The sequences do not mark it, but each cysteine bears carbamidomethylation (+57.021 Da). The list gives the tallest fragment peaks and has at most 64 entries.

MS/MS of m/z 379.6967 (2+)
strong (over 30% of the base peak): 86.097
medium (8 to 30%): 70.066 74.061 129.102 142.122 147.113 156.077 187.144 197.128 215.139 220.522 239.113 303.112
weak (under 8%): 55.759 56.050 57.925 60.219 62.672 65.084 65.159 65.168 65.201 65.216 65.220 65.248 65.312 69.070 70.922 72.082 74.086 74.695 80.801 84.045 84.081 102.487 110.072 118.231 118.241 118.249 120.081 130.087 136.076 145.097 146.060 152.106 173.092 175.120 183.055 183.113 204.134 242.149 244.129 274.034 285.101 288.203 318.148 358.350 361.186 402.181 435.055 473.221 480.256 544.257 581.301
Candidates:
  ITAAVM(+15.99)H - 99%
Modified residues: oxidation on M6
Mass error: -0.5 ppm
Bond coverage: 5 of 6
Cleavage: one end was not made by the enzyme
Residues the ladder does not order: I1-T2
Matched peaks:
  72.082 V immonium
  74.061 T immonium
  86.097 L/I immonium
  110.072 H immonium
  145.097 int. TA-CO
  156.077 y1
  173.092 int. TA
  187.144 a2
  197.128 b2-H2O
  215.139 b2
  239.113 y2-CH4SO
  242.149 int. AAV
  244.129 int. TAA
  285.101 y2-H2O
  303.112 y2
  318.148 int. AVM(+15.99)
  402.181 y3
  473.221 y4
  480.256 y5-CH4SO
  544.257 y5
  581.301 y6-CH4SO

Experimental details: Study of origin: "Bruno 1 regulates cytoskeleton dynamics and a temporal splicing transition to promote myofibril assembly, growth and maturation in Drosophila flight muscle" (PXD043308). In terms of species, the sample is from Drosophila melanogaster. Proteins were cut into peptides with trypsin. Instrument and fragmentation method: Q Exactive HF, HCD.